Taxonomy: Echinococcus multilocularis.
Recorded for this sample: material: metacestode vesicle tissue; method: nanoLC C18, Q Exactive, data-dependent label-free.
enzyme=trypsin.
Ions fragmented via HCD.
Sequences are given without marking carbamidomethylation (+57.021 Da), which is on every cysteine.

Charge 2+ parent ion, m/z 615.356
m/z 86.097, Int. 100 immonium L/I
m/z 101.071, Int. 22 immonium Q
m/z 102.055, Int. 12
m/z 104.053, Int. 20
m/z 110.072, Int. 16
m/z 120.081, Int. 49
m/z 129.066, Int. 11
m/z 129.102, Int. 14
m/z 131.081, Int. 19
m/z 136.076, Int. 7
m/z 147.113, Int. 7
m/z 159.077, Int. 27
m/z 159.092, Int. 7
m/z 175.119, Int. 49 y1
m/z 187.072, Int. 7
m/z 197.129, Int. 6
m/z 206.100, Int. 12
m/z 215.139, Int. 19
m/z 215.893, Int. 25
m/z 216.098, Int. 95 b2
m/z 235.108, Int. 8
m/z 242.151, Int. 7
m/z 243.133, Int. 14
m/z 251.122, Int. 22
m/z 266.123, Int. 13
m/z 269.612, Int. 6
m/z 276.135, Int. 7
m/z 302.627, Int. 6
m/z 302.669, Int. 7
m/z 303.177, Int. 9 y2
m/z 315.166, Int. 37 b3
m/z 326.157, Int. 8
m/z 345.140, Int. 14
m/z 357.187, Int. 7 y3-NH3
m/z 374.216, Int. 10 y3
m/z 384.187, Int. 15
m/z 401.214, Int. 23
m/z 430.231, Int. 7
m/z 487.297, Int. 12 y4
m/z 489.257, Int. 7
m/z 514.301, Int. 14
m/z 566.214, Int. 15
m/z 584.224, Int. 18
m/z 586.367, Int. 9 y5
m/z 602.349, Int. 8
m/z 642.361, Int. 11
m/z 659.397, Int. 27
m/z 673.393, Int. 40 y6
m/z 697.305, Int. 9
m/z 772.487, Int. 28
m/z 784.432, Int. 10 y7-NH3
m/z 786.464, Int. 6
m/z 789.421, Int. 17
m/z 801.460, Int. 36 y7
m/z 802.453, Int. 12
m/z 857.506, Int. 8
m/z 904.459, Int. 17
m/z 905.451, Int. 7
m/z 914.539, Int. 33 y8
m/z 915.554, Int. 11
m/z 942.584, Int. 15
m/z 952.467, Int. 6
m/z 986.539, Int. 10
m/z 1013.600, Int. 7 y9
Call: TNVLQSVLAQR selected as M+1
Est. probability: 0.90
Other possibilities: SAEGIIGWLKR (0.05)
Another sequence also explains some of the peaks.
PTMs: none; Calculated monoisotopic mass: 1227.6935 Da; Share of listed intensity explained: 42%; Precursor neutral mass: 1228.697 Da (M+1 peak); Stretches of unproven order: T1-N2
Another precursor seems to contribute: HQCGTIQLDFQLPER, charge 3, m/z 614.64; its peaks: b2 266.123, y3 401.214, y4 514.301, b5 584.224, y5 642.361, b6 697.305, y6 789.421